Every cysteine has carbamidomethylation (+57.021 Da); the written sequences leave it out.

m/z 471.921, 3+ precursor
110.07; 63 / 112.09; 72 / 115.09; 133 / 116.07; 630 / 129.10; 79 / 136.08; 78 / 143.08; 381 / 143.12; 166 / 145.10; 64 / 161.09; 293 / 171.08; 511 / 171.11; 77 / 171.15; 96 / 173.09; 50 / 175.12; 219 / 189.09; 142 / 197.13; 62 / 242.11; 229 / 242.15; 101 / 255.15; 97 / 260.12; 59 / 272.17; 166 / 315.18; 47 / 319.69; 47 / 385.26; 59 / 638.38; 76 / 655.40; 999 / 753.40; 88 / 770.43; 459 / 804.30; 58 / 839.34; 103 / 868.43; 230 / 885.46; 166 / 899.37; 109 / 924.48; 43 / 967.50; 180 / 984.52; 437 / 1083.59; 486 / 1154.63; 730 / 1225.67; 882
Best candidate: STAAVVDDNRIPR
Confidence: near certain, 99%
PTMs: none | Formula: C58H100N20O21 | Intensity explained: 85% | Bond coverage: 10 of 12 | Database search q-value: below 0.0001
Interpreted peaks:
175.12 → y1+
272.17 → y2+
385.26 → y3+
655.40 → y5+
770.43 → y6+
885.46 → y7+
984.52 → y8+
1083.59 → y9+
1154.63 → y10+
1225.67 → y11+
189.09 → b2+
260.12 → b3+
255.15 → y2-NH3+
638.38 → y5-NH3+
319.69 → y5-NH3++
753.40 → y6-NH3+
868.43 → y7-NH3+
967.50 → y8-NH3+
171.08 → b2-H2O+
242.11 → b3-H2O+
161.09 → a2+
115.09 → int(AA-CO)
143.08 → int(AA)
143.12 → int(AV-CO)
145.10 → int(TA-CO)
171.11 → int(AV)
173.09 → int(TA)
242.15 → int(AAV)
112.09 → Imm-R-NH3

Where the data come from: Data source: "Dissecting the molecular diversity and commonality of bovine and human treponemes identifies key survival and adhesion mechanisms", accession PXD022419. Experimental condition: material: cell pellet. Digest: trypsin. These spectra were measured on Q Exactive.